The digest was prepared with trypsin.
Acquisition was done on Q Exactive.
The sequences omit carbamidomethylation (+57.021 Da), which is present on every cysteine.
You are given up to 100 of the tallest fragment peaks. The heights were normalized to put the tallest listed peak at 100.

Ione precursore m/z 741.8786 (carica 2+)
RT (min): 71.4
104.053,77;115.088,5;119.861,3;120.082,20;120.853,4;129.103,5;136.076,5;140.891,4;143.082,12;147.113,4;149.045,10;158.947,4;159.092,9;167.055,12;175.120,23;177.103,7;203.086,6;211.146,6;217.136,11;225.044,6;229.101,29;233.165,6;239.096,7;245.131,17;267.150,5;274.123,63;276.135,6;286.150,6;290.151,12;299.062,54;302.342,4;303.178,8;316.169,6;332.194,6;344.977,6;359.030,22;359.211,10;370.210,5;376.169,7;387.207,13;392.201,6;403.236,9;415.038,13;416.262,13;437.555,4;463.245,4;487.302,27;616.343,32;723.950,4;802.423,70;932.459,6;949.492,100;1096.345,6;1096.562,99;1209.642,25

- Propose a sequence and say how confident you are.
    AAMLFFWEALQR - very high, 99%

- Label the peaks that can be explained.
  104.053 is imm M, 115.088 is a2, 120.082 is imm F, 143.082 is b2, 159.092 is imm W, 175.120 is y1, 203.086 is internal-AM, 217.136 is internal-ML-28, 245.131 is internal-ML, 274.123 is b3, 286.150 is y2-17, 303.178 is y2, 316.169 is internal-AML, 359.211 is a4, 387.207 is b4, 392.201 is internal-MLF, 416.262 is y3, 487.302 is y4, 616.343 is y5, 802.423 is y6, 932.459 is y7-17, 949.492 is y7, 1096.562 is y8, 1209.642 is y9